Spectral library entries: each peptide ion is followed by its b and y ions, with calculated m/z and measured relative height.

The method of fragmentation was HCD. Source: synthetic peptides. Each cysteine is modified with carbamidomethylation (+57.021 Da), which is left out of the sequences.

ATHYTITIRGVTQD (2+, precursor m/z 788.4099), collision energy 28
moz 1266.669 relInt 27.0 ann y11, moz 1213.669 relInt 3.0 ann b11, moz 1103.605 relInt 36.0 ann y10, moz 1057.579 relInt 2.0 ann b9, moz 1002.558 relInt 14.0 ann y9,
moz 889.474 relInt 15.0 ann y8, moz 788.426 relInt 100.0 ann y7, moz 752.891 relInt 4.0 ann y13^2, moz 721.891 relInt 5.0 ann b13^2, moz 702.367 relInt 30.0 ann y12^2,
moz 687.346 relInt 2.0 ann b6, moz 675.342 relInt 6.0 ann y6, moz 657.862 relInt 2.0 ann b12^2, moz 607.338 relInt 2.0 ann b11^2, moz 574.262 relInt 6.0 ann b5,
moz 473.214 relInt 12.0 ann b4, moz 363.151 relInt 2.0 ann y3, moz 310.151 relInt 25.0 ann b3, moz 262.103 relInt 2.0 ann y2

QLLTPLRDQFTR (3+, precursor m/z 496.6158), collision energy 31
moz 680.391 relInt 10.0 ann y11^2, moz 666.321 relInt 3.0 ann y5, moz 623.849 relInt 77.0 ann y10^2, moz 567.307 relInt 42.0 ann y9^2, moz 551.294 relInt 9.0 ann y4,
moz 516.783 relInt 100.0 ann y8^2, moz 468.257 relInt 5.0 ann y7^2, moz 423.235 relInt 1.0 ann y3, moz 411.714 relInt 2.0 ann y6^2, moz 355.234 relInt 2.0 ann b3,
moz 242.150 relInt 4.0 ann b2, moz 175.119 relInt 6.0 ann y1

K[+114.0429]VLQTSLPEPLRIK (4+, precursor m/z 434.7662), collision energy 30
moz 1052.646 relInt 3.0 ann y9, moz 965.614 relInt 2.0 ann y8, moz 852.530 relInt 53.0 ann y7, moz 771.436 relInt 5.0 ann b6, moz 755.477 relInt 13.0 ann y6,
moz 684.404 relInt 2.0 ann b5, moz 641.380 relInt 4.0 ann y11^2, moz 626.435 relInt 100.0 ann y5, moz 583.356 relInt 7.0 ann b4, moz 577.351 relInt 8.0 ann y10^2,
moz 529.382 relInt 5.0 ann y4, moz 526.827 relInt 3.0 ann y9^2, moz 483.311 relInt 12.0 ann y8^2, moz 455.298 relInt 17.0 ann b3, moz 426.769 relInt 81.0 ann y7^2,
moz 378.242 relInt 2.0 ann y6^2, moz 342.214 relInt 26.0 ann b2, moz 313.721 relInt 25.0 ann y5^2, moz 292.182 relInt 1.0 ann b4^2, moz 284.848 relInt 8.0 ann y7^3,
moz 260.197 relInt 1.0 ann y2, moz 228.152 relInt 2.0 ann b3^2, moz 147.113 relInt 3.0 ann y1

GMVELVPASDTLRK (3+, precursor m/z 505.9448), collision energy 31
moz 1099.647 relInt 2.0 ann y10, moz 986.563 relInt 4.0 ann y9, moz 887.495 relInt 84.0 ann y8, moz 790.442 relInt 8.0 ann y7, moz 719.405 relInt 10.0 ann y6,
moz 664.383 relInt 5.0 ann y12^2, moz 632.373 relInt 3.0 ann y5, moz 614.848 relInt 10.0 ann y11^2, moz 550.327 relInt 8.0 ann y10^2, moz 517.346 relInt 5.0 ann y4,
moz 493.785 relInt 16.0 ann y9^2, moz 444.251 relInt 100.0 ann y8^2, moz 417.180 relInt 2.0 ann b4, moz 395.725 relInt 1.0 ann y7^2, moz 288.138 relInt 6.0 ann b3,
moz 189.069 relInt 25.0 ann b2, moz 147.113 relInt 3.0 ann y1

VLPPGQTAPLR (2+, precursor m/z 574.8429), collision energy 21
moz 936.526 relInt 5.0 ann y9, moz 839.473 relInt 2.0 ann y8, moz 468.767 relInt 100.0 ann y9^2, moz 213.160 relInt 3.0 ann b2

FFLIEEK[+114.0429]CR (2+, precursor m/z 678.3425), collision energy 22
moz 1181.566 relInt 6.0 ann b8, moz 1061.541 relInt 48.0 ann y7, moz 1021.535 relInt 4.0 ann b7, moz 948.457 relInt 75.0 ann y6, moz 835.373 relInt 100.0 ann y5,
moz 779.397 relInt 7.0 ann b6, moz 706.330 relInt 33.0 ann y4, moz 650.355 relInt 13.0 ann b5, moz 604.808 relInt 18.0 ann y8^2, moz 577.287 relInt 16.0 ann y3,
moz 531.274 relInt 56.0 ann y7^2, moz 521.312 relInt 18.0 ann b4, moz 474.732 relInt 10.0 ann y6^2, moz 408.228 relInt 63.0 ann b3, moz 335.150 relInt 8.0 ann y2,
moz 295.144 relInt 61.0 ann b2, moz 175.119 relInt 7.0 ann y1

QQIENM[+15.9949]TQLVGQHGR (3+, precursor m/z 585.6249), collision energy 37
moz 995.538 relInt 13.0 ann y9, moz 894.490 relInt 20.0 ann y8, moz 766.432 relInt 48.0 ann y7, moz 653.348 relInt 68.0 ann y6, moz 613.294 relInt 3.0 ann b5,
moz 554.279 relInt 100.0 ann y5, moz 498.273 relInt 2.0 ann y9^2, moz 497.258 relInt 11.0 ann y4, moz 383.720 relInt 2.0 ann y7^2, moz 370.208 relInt 5.0 ann b3,
moz 369.199 relInt 18.0 ann y3, moz 327.178 relInt 8.0 ann y6^2, moz 277.643 relInt 8.0 ann y5^2, moz 257.124 relInt 9.0 ann b2, moz 232.140 relInt 15.0 ann y2,
moz 185.103 relInt 2.0 ann y3^2, moz 175.119 relInt 18.0 ann y1

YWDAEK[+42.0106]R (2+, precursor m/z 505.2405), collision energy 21
moz 846.410 relInt 13.0 ann y6, moz 660.331 relInt 100.0 ann y5, moz 545.304 relInt 14.0 ann y4, moz 536.214 relInt 2.0 ann b4, moz 474.267 relInt 6.0 ann y3,
moz 465.177 relInt 8.0 ann b3, moz 423.709 relInt 8.0 ann y6^2, moz 350.150 relInt 38.0 ann b2, moz 345.224 relInt 4.0 ann y2, moz 175.119 relInt 2.0 ann y1

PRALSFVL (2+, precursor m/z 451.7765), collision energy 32
moz 771.451 relInt 25.0 ann b7, moz 672.383 relInt 100.0 ann b6, moz 525.314 relInt 19.0 ann b5, moz 438.282 relInt 3.0 ann b4, moz 336.695 relInt 1.0 ann b6^2,
moz 263.161 relInt 1.0 ann b5^2, moz 254.161 relInt 3.0 ann b2, moz 231.170 relInt 8.0 ann y2, moz 132.102 relInt 27.0 ann y1